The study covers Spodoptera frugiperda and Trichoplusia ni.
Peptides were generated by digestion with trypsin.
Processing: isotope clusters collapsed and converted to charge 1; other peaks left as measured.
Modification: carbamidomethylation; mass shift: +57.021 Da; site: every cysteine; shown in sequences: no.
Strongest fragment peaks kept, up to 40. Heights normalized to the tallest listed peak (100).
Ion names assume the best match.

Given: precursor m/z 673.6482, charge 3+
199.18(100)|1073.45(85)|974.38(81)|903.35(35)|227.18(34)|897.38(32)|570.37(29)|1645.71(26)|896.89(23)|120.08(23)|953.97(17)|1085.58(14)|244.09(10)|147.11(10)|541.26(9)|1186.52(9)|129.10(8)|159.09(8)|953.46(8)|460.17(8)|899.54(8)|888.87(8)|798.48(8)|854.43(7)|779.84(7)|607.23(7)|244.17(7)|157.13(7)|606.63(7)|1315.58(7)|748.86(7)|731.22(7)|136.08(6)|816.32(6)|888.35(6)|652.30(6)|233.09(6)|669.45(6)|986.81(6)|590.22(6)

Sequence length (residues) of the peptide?
A total of 17 residues.

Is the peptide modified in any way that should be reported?
Modifications to report: none.

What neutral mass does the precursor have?
M = (m/z − 1.00728) × 3 = 2017.923 Da.

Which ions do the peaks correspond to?
147.11: y1, 244.17: y2, 541.26: y4, 816.32: y6, 903.35: y7, 974.38: y8, 1073.45: y9, 1315.58: y11, 779.84: y13^2, 1645.71: y14, 896.89: y15^2, 227.18: b2, 129.10: y1-H2O, 199.18: a2, 244.09: internal EN, 460.17: internal SENE, 120.08: Imm-F, 897.38: y15^2 isotope

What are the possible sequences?
LIFSENEIVASCDHCPK
Confidence in the match: 99%

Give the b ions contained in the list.
b2.

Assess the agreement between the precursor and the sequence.
The theoretical value, m/z 673.6485, yields a relative error of -0.5 ppm.

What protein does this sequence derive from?
Heparanase-like (LOC113506141, A0A7E5WVD2, Trichoplusia ni), residues 97 to 113.